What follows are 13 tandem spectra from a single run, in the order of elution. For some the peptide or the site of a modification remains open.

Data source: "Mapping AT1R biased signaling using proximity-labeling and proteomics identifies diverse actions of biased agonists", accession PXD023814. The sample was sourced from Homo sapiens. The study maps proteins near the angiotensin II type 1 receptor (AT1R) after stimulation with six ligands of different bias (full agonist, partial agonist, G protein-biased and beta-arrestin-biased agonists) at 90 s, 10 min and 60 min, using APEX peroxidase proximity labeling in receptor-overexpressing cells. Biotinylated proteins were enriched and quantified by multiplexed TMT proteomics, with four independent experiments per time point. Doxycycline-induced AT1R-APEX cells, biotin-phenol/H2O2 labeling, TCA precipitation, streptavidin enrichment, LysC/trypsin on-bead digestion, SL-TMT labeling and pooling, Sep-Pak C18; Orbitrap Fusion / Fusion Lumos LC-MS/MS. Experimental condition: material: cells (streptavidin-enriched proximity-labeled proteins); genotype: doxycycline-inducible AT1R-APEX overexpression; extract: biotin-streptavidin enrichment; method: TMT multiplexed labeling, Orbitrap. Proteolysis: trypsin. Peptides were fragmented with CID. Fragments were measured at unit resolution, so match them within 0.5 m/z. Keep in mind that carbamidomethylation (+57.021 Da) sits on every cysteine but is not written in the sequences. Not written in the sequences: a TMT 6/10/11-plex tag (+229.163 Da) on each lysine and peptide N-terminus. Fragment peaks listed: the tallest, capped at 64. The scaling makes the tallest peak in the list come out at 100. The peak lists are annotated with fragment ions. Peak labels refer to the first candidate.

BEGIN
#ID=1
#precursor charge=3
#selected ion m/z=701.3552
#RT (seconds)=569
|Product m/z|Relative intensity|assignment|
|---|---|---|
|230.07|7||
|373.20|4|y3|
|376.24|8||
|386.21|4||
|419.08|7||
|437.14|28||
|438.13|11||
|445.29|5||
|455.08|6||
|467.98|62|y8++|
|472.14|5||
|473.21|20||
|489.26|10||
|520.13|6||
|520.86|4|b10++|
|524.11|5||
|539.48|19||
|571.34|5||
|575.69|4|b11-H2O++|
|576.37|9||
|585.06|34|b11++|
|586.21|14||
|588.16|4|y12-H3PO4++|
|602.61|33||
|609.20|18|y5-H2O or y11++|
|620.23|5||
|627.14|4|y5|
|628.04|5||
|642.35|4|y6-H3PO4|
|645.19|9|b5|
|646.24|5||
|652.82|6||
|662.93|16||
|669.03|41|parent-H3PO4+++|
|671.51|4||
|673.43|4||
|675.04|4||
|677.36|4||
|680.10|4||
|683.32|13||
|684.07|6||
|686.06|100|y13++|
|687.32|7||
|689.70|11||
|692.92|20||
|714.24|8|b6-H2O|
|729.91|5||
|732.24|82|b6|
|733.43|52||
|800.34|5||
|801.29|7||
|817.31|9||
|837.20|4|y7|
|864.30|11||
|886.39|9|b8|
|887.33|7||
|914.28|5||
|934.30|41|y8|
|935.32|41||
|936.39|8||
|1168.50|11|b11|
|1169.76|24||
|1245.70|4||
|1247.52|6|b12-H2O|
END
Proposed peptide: SLGSASPGPGQPPLSS(+79.97)PTR
Estimated confidence: 75%
Competing matches: SLGSASPGPGQPPLS(+79.97)SPTR (20%)
Same sequence; the site is what is uncertain.

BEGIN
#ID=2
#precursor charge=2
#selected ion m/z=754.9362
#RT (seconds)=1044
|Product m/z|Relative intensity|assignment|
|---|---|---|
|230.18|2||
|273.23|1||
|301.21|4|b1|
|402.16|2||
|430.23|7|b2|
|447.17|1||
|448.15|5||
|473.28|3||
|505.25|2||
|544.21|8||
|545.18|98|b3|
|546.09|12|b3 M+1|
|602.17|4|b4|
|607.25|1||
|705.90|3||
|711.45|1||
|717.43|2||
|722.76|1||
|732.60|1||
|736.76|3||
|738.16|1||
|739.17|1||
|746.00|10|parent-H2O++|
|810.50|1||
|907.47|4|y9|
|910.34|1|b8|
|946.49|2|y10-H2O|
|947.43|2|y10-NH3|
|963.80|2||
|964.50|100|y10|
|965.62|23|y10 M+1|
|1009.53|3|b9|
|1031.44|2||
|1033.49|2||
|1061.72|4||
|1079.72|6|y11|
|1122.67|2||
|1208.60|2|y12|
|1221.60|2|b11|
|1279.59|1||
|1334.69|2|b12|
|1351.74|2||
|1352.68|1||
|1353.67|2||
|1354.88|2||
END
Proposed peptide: AEN(+0.98)GPGPGVLVLR
Estimated confidence: 98%

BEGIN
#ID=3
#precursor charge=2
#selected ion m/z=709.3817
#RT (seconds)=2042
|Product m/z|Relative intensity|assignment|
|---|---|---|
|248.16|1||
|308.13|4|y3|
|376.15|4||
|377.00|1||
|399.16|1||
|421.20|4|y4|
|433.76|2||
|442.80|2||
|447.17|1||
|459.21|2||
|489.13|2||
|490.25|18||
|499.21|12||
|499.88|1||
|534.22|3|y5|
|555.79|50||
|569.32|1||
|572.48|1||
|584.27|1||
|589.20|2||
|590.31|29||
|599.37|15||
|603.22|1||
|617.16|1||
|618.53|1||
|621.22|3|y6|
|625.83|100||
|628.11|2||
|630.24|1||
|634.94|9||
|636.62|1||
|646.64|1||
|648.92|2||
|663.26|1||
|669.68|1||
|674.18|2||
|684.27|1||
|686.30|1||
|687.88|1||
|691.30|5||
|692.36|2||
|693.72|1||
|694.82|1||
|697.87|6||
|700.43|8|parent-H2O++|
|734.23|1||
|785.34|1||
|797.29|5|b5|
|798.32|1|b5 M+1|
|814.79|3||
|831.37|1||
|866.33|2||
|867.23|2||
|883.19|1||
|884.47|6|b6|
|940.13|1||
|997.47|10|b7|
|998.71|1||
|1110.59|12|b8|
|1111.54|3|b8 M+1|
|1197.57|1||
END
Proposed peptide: NDPQLSLISAM
Estimated confidence: 90%

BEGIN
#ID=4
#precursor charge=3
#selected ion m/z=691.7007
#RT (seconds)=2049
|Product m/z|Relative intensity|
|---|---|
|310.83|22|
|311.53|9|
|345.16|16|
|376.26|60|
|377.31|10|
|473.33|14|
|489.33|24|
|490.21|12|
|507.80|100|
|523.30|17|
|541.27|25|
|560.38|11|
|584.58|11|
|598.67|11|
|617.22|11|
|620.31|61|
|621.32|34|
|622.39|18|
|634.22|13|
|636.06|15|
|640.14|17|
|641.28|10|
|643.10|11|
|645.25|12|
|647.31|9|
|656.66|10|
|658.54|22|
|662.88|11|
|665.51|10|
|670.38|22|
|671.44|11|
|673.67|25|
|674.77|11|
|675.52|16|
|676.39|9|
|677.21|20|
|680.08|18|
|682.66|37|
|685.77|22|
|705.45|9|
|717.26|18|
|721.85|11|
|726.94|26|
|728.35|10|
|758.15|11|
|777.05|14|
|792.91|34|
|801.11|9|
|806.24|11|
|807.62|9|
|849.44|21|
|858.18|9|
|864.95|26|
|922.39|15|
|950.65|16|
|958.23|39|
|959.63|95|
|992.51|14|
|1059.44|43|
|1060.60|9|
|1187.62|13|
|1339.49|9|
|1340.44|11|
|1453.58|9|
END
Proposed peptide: not identified

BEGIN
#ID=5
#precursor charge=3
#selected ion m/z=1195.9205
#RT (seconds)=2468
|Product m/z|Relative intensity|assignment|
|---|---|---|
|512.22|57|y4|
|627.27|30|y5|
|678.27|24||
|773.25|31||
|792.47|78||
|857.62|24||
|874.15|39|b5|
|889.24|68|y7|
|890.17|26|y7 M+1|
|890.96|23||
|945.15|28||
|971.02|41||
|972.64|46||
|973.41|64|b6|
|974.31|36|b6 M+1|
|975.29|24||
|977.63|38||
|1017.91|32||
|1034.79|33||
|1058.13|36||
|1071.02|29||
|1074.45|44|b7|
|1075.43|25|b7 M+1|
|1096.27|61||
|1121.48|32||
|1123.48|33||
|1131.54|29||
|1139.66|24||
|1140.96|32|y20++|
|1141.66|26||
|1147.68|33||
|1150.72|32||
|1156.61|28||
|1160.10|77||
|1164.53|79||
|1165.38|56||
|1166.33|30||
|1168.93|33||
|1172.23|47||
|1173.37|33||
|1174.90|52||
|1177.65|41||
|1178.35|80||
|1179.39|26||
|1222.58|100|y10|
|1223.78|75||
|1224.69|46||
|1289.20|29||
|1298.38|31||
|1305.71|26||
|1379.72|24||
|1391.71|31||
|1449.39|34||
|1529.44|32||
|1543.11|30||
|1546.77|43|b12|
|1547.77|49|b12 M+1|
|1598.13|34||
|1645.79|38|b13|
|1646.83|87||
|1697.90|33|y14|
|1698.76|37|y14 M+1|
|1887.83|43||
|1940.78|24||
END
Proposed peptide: QINCEVTDNSGVVQLDCSIGYIYVDHLSR selected as M+2
Estimated confidence: 90%

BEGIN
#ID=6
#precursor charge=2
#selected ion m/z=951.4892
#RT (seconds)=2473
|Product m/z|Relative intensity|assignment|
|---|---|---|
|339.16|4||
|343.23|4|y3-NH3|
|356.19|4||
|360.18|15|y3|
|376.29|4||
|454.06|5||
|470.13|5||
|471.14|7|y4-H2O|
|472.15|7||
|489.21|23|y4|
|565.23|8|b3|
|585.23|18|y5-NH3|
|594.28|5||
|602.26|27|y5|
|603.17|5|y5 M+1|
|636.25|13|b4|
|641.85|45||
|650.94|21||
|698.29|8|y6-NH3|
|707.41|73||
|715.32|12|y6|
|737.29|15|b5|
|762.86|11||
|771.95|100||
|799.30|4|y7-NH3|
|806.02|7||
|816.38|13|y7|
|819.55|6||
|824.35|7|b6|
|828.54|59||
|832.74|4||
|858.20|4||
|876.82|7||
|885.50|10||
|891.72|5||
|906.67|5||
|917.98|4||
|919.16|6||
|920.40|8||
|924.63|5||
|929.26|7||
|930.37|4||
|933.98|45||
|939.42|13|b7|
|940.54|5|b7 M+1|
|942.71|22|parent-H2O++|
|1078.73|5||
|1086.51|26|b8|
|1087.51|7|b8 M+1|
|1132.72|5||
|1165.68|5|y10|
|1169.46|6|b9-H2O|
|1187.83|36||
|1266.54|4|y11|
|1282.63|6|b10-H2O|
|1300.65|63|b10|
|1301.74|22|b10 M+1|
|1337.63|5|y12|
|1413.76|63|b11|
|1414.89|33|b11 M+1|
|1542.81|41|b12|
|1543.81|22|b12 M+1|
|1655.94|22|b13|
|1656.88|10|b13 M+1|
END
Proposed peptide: ATYATSDFTLLELNN
Estimated confidence: 99%

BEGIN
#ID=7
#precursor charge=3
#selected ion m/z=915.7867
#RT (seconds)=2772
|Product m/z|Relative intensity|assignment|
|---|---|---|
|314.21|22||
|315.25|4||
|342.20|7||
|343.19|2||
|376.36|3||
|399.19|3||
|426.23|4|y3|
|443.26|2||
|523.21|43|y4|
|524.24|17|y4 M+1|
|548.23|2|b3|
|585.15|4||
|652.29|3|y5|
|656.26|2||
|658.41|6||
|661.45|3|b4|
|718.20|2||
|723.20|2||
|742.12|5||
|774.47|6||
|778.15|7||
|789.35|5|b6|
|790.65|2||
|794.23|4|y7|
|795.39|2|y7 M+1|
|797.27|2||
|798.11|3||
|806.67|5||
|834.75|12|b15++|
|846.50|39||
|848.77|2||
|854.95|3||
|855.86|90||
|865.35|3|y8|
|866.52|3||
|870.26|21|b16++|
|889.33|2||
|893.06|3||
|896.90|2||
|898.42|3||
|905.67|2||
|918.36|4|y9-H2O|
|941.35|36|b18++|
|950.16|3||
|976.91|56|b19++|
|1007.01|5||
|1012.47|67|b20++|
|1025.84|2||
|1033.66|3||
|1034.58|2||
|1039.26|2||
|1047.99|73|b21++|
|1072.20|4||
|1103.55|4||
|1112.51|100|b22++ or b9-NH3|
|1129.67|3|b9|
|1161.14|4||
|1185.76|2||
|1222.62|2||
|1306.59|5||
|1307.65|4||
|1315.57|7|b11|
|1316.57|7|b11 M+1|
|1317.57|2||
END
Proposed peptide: CGTLGAQPDGEPAALAAAAAAEPPFY
Estimated confidence: 99%

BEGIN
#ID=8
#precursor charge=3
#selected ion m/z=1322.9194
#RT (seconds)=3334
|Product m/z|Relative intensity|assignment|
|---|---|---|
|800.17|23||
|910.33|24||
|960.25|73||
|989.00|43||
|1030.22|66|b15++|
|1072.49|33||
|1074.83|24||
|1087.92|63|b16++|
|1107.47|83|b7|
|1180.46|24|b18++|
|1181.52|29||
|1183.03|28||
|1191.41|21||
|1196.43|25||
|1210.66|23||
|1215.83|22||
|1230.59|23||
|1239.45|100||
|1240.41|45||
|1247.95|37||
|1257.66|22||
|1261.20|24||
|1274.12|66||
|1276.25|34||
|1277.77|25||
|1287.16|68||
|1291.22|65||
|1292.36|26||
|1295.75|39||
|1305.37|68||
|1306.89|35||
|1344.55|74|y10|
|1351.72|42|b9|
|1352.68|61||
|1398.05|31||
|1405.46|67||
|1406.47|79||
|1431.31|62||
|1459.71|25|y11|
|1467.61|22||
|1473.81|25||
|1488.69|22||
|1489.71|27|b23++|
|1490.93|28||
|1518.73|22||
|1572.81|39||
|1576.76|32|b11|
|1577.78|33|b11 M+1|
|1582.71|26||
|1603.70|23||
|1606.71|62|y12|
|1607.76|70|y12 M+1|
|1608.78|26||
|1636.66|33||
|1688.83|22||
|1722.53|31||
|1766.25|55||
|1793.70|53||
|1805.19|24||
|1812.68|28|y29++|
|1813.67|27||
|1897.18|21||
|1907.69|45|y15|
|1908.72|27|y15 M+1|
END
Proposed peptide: LEITNCFPFPQHTEDDADFDEVQYQMEMMR selected as M+1
Estimated confidence: 90%

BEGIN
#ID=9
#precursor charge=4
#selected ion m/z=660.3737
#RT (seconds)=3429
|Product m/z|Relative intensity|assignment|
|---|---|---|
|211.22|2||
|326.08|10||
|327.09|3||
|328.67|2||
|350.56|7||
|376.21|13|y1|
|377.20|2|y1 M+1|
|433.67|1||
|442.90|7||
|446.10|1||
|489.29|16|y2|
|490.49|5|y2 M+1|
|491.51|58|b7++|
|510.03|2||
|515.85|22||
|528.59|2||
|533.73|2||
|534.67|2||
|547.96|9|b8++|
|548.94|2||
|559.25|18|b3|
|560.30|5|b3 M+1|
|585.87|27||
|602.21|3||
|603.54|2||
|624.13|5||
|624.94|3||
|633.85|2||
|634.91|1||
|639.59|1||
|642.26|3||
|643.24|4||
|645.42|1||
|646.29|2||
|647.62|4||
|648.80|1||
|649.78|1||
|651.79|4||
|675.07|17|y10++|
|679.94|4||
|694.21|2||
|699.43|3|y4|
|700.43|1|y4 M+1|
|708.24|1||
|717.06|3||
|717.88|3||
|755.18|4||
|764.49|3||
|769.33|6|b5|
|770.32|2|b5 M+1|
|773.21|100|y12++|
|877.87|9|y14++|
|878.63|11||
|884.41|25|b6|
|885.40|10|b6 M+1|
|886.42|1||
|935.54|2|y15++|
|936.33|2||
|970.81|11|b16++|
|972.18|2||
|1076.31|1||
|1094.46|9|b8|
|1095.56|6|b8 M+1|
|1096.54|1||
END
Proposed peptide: SELPLDPLPVPTEEGNPLLK with a sodium ion in place of a proton (+21.982 Da) (unlocalised)
Estimated confidence: 90%

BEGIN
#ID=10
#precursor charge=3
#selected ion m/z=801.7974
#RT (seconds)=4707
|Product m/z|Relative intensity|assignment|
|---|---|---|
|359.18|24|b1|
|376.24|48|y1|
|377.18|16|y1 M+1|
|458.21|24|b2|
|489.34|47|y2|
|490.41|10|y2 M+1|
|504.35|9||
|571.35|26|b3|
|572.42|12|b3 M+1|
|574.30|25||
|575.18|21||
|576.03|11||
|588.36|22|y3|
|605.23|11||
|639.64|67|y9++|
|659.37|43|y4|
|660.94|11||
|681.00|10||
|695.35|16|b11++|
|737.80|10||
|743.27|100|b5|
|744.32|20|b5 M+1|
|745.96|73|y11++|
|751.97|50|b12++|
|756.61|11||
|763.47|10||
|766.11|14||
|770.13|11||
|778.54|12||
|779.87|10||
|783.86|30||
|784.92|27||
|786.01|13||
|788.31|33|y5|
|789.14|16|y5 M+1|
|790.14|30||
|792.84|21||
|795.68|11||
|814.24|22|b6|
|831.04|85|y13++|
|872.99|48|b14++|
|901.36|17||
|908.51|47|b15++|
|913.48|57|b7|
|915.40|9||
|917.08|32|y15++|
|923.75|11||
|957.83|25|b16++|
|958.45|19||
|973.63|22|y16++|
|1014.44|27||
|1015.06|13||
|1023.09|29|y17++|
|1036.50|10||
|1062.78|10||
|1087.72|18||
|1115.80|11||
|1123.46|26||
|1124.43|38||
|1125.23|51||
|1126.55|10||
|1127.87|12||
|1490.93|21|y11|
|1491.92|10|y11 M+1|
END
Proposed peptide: EVLGDAVPDEILIEAVLK + a sodium ion in place of a proton (+21.982 Da) (site open)
Estimated confidence: 90%

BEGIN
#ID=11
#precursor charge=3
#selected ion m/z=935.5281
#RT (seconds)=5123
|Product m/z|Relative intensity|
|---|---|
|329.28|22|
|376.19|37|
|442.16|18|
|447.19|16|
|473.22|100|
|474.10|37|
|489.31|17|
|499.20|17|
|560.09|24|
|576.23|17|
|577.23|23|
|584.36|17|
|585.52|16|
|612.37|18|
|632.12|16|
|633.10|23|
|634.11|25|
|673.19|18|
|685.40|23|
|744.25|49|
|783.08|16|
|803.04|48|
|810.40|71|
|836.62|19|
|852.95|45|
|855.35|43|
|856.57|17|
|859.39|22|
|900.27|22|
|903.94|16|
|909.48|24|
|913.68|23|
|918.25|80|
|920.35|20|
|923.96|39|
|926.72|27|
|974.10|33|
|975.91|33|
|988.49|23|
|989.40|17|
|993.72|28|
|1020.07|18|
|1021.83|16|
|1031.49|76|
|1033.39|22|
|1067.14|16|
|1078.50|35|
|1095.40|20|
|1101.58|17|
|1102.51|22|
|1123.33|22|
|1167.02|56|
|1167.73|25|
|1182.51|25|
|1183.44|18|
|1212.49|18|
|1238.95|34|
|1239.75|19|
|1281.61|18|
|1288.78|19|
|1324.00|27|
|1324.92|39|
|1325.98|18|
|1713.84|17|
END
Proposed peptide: unknown

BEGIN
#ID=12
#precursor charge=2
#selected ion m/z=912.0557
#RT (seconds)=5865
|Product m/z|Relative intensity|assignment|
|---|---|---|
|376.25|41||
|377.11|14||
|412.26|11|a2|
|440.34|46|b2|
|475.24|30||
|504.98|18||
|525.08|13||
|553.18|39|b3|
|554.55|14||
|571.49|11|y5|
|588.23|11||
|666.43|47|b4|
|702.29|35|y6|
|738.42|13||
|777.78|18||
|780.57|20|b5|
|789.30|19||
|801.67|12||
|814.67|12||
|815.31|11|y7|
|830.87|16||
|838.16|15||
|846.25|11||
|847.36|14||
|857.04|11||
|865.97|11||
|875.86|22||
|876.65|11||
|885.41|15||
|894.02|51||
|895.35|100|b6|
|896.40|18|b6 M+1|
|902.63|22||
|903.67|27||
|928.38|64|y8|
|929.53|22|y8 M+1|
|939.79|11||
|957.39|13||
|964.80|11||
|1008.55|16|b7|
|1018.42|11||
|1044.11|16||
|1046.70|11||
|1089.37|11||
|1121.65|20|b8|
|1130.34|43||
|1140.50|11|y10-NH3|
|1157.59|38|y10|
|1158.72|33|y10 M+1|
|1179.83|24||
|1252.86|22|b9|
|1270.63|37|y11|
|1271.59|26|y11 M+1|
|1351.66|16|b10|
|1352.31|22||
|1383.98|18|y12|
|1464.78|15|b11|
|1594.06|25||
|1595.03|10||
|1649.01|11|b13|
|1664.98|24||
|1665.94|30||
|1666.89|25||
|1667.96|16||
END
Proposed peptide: PLLLNDLLMVLSPR
Estimated confidence: 99%

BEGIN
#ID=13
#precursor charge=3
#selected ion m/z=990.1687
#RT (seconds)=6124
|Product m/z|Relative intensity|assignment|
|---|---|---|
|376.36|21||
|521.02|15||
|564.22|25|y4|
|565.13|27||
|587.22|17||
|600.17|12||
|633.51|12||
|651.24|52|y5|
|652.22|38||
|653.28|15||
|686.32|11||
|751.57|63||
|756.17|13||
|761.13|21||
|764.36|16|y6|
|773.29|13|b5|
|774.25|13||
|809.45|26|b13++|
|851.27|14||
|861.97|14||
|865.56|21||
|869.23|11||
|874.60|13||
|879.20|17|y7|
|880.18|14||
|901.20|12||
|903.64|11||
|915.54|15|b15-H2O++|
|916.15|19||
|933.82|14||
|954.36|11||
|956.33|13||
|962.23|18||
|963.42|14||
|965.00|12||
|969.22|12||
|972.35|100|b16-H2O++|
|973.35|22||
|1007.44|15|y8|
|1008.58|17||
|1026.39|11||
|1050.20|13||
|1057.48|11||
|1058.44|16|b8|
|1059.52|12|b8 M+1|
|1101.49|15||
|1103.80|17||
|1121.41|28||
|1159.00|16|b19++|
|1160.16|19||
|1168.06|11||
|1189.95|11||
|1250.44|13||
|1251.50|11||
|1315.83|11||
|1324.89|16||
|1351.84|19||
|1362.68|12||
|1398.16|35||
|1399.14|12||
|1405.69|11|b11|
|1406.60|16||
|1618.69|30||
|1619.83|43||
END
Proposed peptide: ELADDITAMDTLVTELQDLSNQFR selected as M+1
Estimated confidence: 85%
Competing matches: other (15%)